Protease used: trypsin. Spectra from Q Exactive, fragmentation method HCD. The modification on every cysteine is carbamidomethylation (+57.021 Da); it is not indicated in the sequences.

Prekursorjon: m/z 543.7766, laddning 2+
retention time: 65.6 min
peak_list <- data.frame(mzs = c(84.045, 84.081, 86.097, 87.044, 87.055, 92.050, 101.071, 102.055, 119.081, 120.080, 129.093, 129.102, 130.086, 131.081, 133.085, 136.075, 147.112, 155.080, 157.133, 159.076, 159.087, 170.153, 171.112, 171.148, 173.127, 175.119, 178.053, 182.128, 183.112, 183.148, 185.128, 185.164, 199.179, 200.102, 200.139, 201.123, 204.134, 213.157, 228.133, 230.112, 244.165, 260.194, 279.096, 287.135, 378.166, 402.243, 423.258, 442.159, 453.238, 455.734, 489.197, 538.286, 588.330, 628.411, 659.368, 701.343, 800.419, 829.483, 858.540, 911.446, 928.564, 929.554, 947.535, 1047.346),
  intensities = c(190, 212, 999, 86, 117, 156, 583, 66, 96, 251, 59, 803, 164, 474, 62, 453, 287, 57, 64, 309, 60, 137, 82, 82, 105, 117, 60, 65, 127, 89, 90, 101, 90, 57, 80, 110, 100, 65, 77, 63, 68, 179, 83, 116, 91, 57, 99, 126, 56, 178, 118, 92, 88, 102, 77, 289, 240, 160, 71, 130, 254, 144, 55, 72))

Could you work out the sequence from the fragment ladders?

Precursor m/z 543.7766, charge 2+, neutral mass 1085.539 Da.

y ions, from the C-terminus, starting at water plus a proton (19.018):
y1 147.112: +128.094 = K
y2 260.194: +113.082 = L/I
y3 423.258: +163.064 = Y
y4 538.286: +115.028 = D
y5 701.343: +163.057 = Y
y6 800.419: +99.076 = V
From the last y ion to the intact peptide (MH+): 286.13 = unidentified residues

b ions read from the N-terminal end; the starting point is a proton (1.007):
b2 159.076: +158.069 = possibly A + S, or G + T
b3 287.135: +128.059 = Q

Partial sequence: <158.069>QVYDYLK. Mass does not tell L from I, so L stands for either.

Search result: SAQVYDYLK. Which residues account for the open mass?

Gap 158.069 -> SA (158.069)
Peptide mass: 1085.539 Da (calculated).

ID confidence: confident
Matched peaks:
- 84.045: Q-NH3 immonium
- 84.081: K-NH3 immonium
- 86.097: L/I immonium
- 101.071: Q immonium
- 129.102: y1-H2O
- 130.086: y1-NH3
- 131.081: a2
- 136.075: Y immonium
- 147.112: y1
- 159.076: b2
- 260.194: y2
- 287.135: b3
- 378.166: internal-VYD
- 423.258: y3
- 442.159: internal-YDY
- 455.734: y7-H2O 2+
- 538.286: y4
- 701.343: y5
- 800.419: y6
- 911.446: y7-NH3